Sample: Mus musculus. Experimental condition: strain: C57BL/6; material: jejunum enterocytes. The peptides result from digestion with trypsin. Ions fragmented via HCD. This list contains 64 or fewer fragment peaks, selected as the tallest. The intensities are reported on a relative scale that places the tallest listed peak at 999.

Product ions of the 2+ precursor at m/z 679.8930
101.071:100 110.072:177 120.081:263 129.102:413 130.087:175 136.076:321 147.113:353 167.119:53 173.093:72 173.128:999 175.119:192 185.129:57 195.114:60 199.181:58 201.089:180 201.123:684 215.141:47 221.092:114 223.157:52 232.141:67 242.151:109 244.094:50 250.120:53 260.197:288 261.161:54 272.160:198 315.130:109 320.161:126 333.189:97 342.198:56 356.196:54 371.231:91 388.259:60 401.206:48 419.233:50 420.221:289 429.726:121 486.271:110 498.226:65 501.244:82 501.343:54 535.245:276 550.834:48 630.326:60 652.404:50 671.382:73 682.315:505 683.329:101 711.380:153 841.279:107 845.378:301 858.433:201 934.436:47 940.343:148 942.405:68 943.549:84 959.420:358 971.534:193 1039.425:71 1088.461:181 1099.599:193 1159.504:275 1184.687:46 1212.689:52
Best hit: SREQPIFLQLK
Estimated confidence: almost certain
Mods: none | Precursor error: -0.2 ppm | Precursor neutral mass: 1357.771 Da | Order not shown by the fragments: S1-Q4, P5-I6
Annotated peaks: imm. Q (101.071) | imm. F (120.081) | y1-H2O (129.102) | y1-NH3 (130.087) | y1 (147.113) | y2 (260.197) | b6^2+ (356.196) | y3-NH3 (371.231) | y3 (388.259) | b7^2+ (429.726) | b8^2+ (486.271) | b4 (501.244) | y4 (501.343) | precursor-NH3^2+ (671.382) | b6 (711.380) | b7 (858.433) | b8 (971.534) | b9 (1099.599) | a10 (1184.687) | b10 (1212.689)
Probably co-isolated: SLAENYFDSTGR, charge 2, m/z 680.31; its peaks: y1 (175.119) | b2 (201.123) | y2 (232.141) | b3 (272.160) | y3 (333.189) | b4 (401.206) | y4 (420.221) | y5 (535.245) | y6 (682.315) | y7 (845.378) | y8 (959.420) | y10 (1159.504)